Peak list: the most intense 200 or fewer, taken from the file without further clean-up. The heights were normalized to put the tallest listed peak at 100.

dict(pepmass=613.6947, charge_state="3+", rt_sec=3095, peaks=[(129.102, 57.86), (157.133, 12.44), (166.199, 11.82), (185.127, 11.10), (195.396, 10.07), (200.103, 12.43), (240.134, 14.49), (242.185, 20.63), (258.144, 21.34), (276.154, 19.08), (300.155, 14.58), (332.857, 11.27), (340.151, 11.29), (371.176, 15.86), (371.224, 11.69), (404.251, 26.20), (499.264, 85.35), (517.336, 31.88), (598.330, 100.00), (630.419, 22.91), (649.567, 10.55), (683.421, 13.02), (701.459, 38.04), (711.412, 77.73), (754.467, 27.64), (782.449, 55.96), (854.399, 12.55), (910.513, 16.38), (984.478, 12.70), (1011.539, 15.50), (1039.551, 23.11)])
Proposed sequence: NRLDVLAQEVALLKEK
How sure: almost certain
Modifications: none
Chemical formula: C81H143N23O25
Calculated mass: 1838.0625 Da
Mass error: -0.2 ppm
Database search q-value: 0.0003
Order taken from the database: N1-D4, E15-K16
Labelled peaks: y1-H2O+ (129.102), int LA-CO (157.133), int LA (185.127), int AQ (200.103), int LK (242.185), y2-H2O+ (258.144), y2+ (276.154), int EVA (300.155), y3+ (404.251), b4+ (499.264), y4+ (517.336), b5+ (598.330), y5+ (630.419), a6+ (683.421), y6+ (701.459), b6+ (711.412), b7+ (782.449), b8+ (910.513), b9+ (1039.551)

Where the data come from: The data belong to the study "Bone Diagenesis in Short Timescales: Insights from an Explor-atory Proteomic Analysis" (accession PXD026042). The sample material stems from Rattus rattus. Sample details: material: limb bone; extract: acid-insoluble guanidine hydrochloride extract. The sample was digested using trypsin. MS used: Q Exactive HF.